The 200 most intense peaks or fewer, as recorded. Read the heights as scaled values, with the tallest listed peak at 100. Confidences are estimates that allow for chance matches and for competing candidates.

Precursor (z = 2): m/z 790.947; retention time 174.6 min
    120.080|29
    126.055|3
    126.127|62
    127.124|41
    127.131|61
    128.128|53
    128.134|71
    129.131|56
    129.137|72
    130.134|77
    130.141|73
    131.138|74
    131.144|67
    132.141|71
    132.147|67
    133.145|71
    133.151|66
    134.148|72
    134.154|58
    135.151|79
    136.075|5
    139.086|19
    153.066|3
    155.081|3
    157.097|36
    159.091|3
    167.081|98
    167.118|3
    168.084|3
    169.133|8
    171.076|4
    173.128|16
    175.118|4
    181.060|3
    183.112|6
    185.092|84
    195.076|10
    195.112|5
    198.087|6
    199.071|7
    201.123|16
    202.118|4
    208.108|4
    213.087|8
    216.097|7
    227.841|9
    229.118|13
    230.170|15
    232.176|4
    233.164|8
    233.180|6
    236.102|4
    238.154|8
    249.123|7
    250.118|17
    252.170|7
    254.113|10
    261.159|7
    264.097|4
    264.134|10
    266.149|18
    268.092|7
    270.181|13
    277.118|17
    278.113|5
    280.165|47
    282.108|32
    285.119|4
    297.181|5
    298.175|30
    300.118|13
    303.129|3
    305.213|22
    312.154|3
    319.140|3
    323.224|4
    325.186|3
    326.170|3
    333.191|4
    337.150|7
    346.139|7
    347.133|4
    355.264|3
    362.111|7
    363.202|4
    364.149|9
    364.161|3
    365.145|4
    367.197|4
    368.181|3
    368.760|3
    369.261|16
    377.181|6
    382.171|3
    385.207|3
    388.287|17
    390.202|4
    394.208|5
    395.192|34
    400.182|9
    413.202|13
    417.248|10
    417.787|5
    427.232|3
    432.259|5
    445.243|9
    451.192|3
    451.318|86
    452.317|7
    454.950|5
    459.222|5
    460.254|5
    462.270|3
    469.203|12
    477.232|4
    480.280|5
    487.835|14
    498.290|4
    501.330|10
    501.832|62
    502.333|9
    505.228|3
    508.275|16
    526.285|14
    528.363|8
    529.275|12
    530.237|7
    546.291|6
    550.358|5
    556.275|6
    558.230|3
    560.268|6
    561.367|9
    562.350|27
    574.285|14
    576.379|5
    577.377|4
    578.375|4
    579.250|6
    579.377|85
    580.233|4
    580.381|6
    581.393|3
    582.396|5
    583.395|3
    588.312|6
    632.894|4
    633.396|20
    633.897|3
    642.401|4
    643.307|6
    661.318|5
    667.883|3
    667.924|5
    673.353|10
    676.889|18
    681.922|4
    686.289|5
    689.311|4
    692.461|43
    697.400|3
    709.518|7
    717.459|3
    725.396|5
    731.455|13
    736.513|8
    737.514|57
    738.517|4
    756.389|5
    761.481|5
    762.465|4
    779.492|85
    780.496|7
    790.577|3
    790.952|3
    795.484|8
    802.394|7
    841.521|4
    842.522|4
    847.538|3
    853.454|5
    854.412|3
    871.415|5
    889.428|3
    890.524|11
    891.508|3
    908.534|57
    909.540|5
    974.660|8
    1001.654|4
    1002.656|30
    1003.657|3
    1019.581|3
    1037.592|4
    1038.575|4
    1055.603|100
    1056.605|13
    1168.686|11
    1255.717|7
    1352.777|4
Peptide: LDPSIFESLQK(+304.21) (0.99)
Modifications: a TMTpro tag on K11; Monoisotopic mass: 1579.8782 Da; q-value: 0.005; Source protein: RuvB-like 1 (RUVBL1, Q9Y265); Residues: 172-182; Organism: Homo sapiens; Observed mass: 1579.879 Da
Marked peaks:
1055.603,y6
167.081,int(PS-18)
451.318,y1
779.492,y4
579.377,y2
185.092,int(PS)
135.151,reporter
130.134,reporter
131.138,reporter
130.141,reporter
129.137,reporter
134.148,reporter
132.141,reporter
128.134,reporter
133.145,reporter
132.147,reporter
131.144,reporter
133.151,reporter
126.127,reporter
127.131,reporter
134.154,reporter
908.534,y5
129.131,reporter
128.128,reporter
692.461,y3
127.124,reporter
157.097,int(PS-28)
395.192,b4-18
282.108,int(DPS-18)
298.175,a3
120.080,immonium F
562.350,y2-17
305.213,intact tag
676.889,y9^2
277.118,int(FE)
508.275,b5-18
201.123,a2
574.285,int(PSIFE)
526.285,b5
413.202,b4
300.118,int(DPS)
1056.605,y6 13C
229.118,b2
890.524,y5-18
1168.686,y7
673.353,b6
445.243,int(PSIF)
561.367,y2-18
364.149,int(FES)
233.164,int(IF-28)
213.087,int(DP)
261.159,int(IF)
249.123,int(FE-28)
802.394,b7
346.139,int(FES-18)
780.496,y4 13C
1255.717,y8
580.381,y2 13C
871.415,b8-18
661.318,int(PSIFES)
725.396,y10-18^2
909.540,y5 13C
761.481,y4-18
1038.575,y6-17
762.465,y4-17
1037.592,y6-18
1352.777,y9
477.232,int(SIFE)
498.290,a5
390.202,int(IFE)
889.428,b8
385.207,a4
891.508,y5-17
667.883,y9-18^2
326.170,b3
168.084,int(PS-18) 13C

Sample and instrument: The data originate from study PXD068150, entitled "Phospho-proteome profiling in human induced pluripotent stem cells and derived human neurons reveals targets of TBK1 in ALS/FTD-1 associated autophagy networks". The sample is from Homo sapiens. The sample: method: TMTpro 18-plex, Orbitrap HCD MS2. Digestion was done with trypsin. Fragmented using HCD.